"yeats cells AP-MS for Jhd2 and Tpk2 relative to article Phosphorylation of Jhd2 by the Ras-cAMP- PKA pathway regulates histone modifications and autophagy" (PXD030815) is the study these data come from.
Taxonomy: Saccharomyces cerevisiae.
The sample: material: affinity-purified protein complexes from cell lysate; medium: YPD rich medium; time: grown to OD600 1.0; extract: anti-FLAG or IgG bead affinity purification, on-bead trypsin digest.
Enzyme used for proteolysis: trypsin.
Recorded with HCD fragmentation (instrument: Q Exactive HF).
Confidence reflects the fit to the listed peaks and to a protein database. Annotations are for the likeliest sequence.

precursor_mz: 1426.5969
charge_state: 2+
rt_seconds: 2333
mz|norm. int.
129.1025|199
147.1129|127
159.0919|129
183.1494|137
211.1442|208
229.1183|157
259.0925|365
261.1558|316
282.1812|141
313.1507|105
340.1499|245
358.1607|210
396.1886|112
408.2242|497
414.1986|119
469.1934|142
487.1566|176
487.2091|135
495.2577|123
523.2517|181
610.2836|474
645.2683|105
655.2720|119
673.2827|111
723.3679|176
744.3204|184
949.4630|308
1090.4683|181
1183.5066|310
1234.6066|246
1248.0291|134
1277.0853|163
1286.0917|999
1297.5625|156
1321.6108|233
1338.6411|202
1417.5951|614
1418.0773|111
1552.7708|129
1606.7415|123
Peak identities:
y1-H2O	129.1025
y1	147.1129
W immonium	159.0919
int(EV)	229.1183
b2	259.0925
y2	261.1558
b3-H2O	340.1499
b3	358.1607
y3	408.2242
b4-H2O	469.1934
b4	487.2091
y4	523.2517
y5	610.2836
b5-H2O	655.2720
b5	673.2827
y6	723.3679
b6	744.3204
y8	949.4630
y18^2	1090.4683
y19^2	1183.5066
y10	1234.6066
y20^2	1248.0291
y21^2	1297.5625
p-H2O^2	1417.5951
y13	1606.7415
Peptide: EEVEWAEEEDEQDREPEISDFNK
Reliability: probable
Chemical formula: C120H174N30O51; Calculated mass: 2851.1944 Da; Matched intensity: 66%; Species: Saccharomyces cerevisiae; Precursor neutral mass: 2851.179 Da; Residues whose order the peaks leave open: E7-D10, E11-D13, R14-E15, P16-E17